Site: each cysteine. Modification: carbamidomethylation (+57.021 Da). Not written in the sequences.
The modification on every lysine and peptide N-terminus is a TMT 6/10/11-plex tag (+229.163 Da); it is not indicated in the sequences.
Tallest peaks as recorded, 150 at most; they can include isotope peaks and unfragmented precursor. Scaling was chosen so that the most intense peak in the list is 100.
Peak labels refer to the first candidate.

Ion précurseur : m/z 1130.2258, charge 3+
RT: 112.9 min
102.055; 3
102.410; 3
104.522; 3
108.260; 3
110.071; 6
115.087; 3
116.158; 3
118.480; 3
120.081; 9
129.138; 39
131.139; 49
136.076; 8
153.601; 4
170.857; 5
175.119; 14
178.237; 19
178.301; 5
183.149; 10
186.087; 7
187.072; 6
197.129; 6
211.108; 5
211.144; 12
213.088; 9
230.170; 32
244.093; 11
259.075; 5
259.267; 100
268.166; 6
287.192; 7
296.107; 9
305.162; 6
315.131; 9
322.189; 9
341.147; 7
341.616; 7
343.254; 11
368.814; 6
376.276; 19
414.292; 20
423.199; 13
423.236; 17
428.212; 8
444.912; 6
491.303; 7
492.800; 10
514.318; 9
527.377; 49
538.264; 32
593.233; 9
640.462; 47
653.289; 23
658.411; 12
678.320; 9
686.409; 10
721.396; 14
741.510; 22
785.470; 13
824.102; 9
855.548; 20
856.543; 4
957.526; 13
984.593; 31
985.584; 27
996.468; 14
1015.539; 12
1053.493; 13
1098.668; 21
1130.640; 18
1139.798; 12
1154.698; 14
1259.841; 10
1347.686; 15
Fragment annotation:
175.119	y1 +R
322.189	y2 +F
423.236	y3 +T
538.264	y4 +D
653.289	y5 +N[Deamidated]
996.468	y8 +TIE
1053.493	y9 +G
343.254	b1 +L
414.292	b2 +A
527.377	b3 +L
640.462	b4 +I
741.510	b5 +T
855.548	b6 +N
984.593	b7 +E
1154.698	b9 +LG
305.162	y2-17
315.131	GQE internal
428.212	ELGQ internal
102.055	Imm-E
120.081	Imm-F
136.076	Imm-Y
230.170	tag ion
129.138	reporter
131.139	reporter
Best match: LALITNELGQEVLCYEM[Oxidation]LGTIEN[Deamidated]DTFR [99%]
Modifications: oxidation on M17 and deamidation on N23
Elemental formula: C145[13C]4H239N34[15N]O50S2
Calculated monoisotopic mass: 3387.6781 Da
Error: -6.6 ppm
Matched intensity: 48%
Bond coverage: 15 of 26
Protein's organism: Bacillus subtilis
Precursor neutral mass: 3387.656 Da

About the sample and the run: Derived from Bacillus subtilis PY79. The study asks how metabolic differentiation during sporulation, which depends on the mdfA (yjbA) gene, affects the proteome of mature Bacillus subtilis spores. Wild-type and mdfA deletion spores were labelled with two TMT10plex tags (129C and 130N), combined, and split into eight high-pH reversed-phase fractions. Experimental condition: strain: PY79; material: mature spores; extract: high pH reversed-phase peptide fraction; fraction: 3. The proteins had been digested by trypsin. The instrument was Orbitrap Fusion.